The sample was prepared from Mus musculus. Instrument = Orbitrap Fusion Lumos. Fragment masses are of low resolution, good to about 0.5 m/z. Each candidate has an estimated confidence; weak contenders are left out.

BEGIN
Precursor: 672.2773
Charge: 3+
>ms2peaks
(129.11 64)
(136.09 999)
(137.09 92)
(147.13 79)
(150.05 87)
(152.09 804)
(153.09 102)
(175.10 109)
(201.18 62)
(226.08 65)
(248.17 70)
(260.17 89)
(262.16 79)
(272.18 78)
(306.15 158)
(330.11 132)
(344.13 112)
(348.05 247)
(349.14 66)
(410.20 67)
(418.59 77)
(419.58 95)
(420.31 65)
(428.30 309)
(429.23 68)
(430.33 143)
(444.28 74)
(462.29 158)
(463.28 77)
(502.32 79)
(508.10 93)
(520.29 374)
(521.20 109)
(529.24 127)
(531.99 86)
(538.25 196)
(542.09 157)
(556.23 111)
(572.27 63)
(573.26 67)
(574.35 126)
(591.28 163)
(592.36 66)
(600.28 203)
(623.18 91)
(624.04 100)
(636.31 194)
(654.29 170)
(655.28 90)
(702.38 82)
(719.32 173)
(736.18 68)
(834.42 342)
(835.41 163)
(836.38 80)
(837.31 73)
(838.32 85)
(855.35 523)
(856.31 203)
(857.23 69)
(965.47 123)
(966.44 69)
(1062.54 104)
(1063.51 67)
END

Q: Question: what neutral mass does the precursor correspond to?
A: 2013.810 Da, from (m/z − 1.00728) × 3.

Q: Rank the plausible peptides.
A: RDEQAAS(ph)DPMDQETVSR
Probability: 99%
Alternatives: none in contention

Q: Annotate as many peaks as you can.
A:
m/z 175.10: y1
m/z 262.16: y2
m/z 462.29: y4
m/z 591.28: y5
m/z 719.32: y6
m/z 834.42: y7
m/z 965.47: y8
m/z 1062.54: y9
m/z 531.99: y9^2+
m/z 272.18: b2
m/z 201.18: b3^2+
m/z 529.24: b4
m/z 600.28: b5
m/z 838.32: b7
m/z 419.58: b7^2+
m/z 444.28: y4-H2O
m/z 573.26: y5-H2O
m/z 574.35: y5-NH3
m/z 702.38: y6-NH3
m/z 624.04: y11-H3PO4^2+
m/z 654.29: b6-NH3
m/z 855.35: b8-H3PO4
m/z 428.30: b8-H3PO4^2+
m/z 129.11: a1
m/z 572.27: a5
m/z 592.36: y5 iso1
m/z 655.28: b6-NH3 iso1
m/z 835.41: y7 iso1
m/z 856.31: b8-H3PO4 iso1
m/z 966.44: y8 iso1
m/z 1063.51: y9 iso1